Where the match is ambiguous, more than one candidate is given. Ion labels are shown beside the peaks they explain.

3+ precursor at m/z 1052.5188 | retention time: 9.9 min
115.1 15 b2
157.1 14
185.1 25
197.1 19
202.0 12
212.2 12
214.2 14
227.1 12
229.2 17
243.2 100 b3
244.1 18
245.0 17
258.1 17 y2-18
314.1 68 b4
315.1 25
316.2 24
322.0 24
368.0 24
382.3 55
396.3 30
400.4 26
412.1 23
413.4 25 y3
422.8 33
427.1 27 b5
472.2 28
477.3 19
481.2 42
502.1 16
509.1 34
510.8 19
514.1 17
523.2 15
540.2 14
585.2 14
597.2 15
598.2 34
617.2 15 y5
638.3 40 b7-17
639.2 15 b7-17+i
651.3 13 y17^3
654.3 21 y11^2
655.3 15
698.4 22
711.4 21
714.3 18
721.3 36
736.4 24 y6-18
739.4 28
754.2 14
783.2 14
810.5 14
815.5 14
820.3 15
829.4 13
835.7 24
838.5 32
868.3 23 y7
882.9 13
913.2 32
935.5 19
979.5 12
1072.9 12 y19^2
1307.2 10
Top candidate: GGQAIVEDQIPPSNLETVPVENNHGFHEK (prob. 90%)
Chemical formula: C137H211N39O47 | Calculated mass: 3154.5320 Da | Mass error: +0.8 ppm | Explained intensity: 28% | Cleavages seen: 10 of 28 | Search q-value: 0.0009 | Precursor neutral mass: 3154.535 Da

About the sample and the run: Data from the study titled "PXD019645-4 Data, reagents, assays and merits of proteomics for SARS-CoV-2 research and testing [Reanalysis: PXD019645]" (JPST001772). Digestion was done with trypsin. MS/MS acquired on Orbitrap Fusion Lumos. Fragment m/z values are accurate only to about 0.5.